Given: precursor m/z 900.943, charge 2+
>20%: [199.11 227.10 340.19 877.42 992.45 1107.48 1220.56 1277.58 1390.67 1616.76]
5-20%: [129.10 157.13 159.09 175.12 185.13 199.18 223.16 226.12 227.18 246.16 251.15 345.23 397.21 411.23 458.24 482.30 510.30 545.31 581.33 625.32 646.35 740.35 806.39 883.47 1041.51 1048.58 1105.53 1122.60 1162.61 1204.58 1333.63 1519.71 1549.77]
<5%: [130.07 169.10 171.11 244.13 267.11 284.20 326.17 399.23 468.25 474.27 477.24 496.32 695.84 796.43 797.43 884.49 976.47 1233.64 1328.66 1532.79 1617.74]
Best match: ALPELGIDDAC[+57.0215]TAEVAR, probability 0.99
Share of listed intensity explained: 75%
Bonds covered: 15 of 16
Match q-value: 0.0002
Protein: Metal-dependent HD superfamily phosphohydrolase (SRIMR7_16130, A0ABY3Z0V7)
Location: 151-167
Taxon: Streptomyces rimosus
Measured neutral mass: 1799.871 Da
Stretches of unproven order: A1-L2
Ion assignments:
157.13 a2
171.11 internal LG
175.12 y1
185.13 b2
199.11 internal PE-CO
227.10 internal PE
246.16 y2
284.20 internal LGI
340.19 internal LPE
345.23 y3
397.21 internal PELG
399.23 internal LGID
411.23 b4
474.27 y4
510.30 internal PELGI
545.31 y5
581.33 b6
625.32 internal PELGID
646.35 y6
695.84 y13^2+
806.39 y7
877.42 y8
992.45 y9
1107.48 y10
1220.56 y11
1277.58 y12
1390.67 y13
1519.71 y14
1616.76 y15

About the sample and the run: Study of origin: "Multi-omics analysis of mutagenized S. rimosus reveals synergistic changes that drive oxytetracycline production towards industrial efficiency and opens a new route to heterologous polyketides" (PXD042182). The analysed material came from Streptomyces rimosus subsp. rimosus. The digestion used trypsin. Data were collected on Q Exactive HF. Processing: isotope clusters collapsed and converted to charge 1; other peaks left as measured.